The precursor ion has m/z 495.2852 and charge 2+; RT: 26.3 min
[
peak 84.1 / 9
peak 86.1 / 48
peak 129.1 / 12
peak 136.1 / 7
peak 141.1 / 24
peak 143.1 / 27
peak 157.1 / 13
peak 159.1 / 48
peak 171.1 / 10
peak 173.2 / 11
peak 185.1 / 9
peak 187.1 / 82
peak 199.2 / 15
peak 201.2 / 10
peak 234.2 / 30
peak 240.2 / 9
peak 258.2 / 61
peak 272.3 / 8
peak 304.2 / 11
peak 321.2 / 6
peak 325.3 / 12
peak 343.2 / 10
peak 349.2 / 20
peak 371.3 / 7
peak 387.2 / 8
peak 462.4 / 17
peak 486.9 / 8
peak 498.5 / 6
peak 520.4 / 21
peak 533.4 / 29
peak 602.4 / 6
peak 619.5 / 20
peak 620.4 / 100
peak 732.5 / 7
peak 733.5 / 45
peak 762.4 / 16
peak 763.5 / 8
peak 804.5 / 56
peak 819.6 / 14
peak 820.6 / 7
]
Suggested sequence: GLSLVAQSSK - firm, 99%
PTMs: none | Calculated mass: 988.5553 Da | Explained intensity: 35% | Cleavages seen: 6 of 9 | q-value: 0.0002 | Observed mass: 988.556 Da | Order not fixed by the main ion series: G1-L2, A6-Q7, S9-K10
Peak identities:
[
peak 84.1 / 9 ?
peak 86.1 / 48 Imm-L/I
peak 129.1 / 12 y1-H2O
peak 136.1 / 7 ?
peak 141.1 / 24 ?
peak 143.1 / 27 a2
peak 157.1 / 13 ?
peak 159.1 / 48 ?
peak 171.1 / 10 b2
peak 173.2 / 11 ?
peak 185.1 / 9 ?
peak 187.1 / 82 ?
peak 199.2 / 15 ?
peak 201.2 / 10 ?
peak 234.2 / 30 y2
peak 240.2 / 9 b3-H2O
peak 258.2 / 61 b3
peak 272.3 / 8 ?
peak 304.2 / 11 y3-NH3
peak 321.2 / 6 y3
peak 325.3 / 12 ?
peak 343.2 / 10 a4
peak 349.2 / 20 ?
peak 371.3 / 7 b4
peak 387.2 / 8 ?
peak 462.4 / 17 ?
peak 486.9 / 8 ?
peak 498.5 / 6 ?
peak 520.4 / 21 y5
peak 533.4 / 29 ?
peak 602.4 / 6 y6-NH3
peak 619.5 / 20 y6
peak 620.4 / 100 ?
peak 732.5 / 7 y7
peak 733.5 / 45 ?
peak 762.4 / 16 ?
peak 763.5 / 8 ?
peak 804.5 / 56 ?
peak 819.6 / 14 y8
peak 820.6 / 7 y8 13C
]

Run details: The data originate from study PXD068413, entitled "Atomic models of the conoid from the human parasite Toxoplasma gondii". Organism: Toxoplasma gondii. Proteolytic enzyme: trypsin. What were the spectra measured on? Orbitrap Eclipse. Expect fragment mass errors of up to 0.5 m/z.